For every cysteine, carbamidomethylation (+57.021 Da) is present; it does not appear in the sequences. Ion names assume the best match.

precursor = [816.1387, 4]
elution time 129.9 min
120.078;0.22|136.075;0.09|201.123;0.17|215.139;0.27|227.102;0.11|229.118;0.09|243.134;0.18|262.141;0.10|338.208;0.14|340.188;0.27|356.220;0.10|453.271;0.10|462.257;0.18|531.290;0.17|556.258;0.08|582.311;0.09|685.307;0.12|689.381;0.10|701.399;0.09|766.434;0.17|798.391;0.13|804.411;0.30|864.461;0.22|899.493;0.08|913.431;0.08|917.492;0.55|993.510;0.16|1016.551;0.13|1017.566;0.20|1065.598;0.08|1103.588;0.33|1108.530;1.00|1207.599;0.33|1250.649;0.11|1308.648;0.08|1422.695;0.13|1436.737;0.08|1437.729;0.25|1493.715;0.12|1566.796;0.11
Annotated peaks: {"531.290": "y4", "701.399": "y5 +K[+42.0106]", "864.461": "y6 +Y", "993.510": "y7 +E", "1108.530": "y8 +D", "1207.599": "y9 +V", "1308.648": "y10 +T", "1422.695": "y11 +N", "1493.715": "y12 +A", "229.118": "b2 +EV", "913.431": "b8", "201.123": "a2", "340.188": "PEL internal", "685.307": "PELTDE internal", "136.075": "immonium Y"}
Ranking:
1) EVPELTDEIANELDAEANTVDEYK[+42.0106]ENLR [about even]

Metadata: Sample origin: Staphylococcus aureus. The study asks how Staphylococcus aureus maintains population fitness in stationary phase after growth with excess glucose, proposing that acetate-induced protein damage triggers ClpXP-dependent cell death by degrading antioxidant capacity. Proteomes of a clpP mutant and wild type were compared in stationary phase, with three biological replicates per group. Protein cleavage by trypsin. Measurements were performed with Orbitrap Fusion Lumos as the instrument.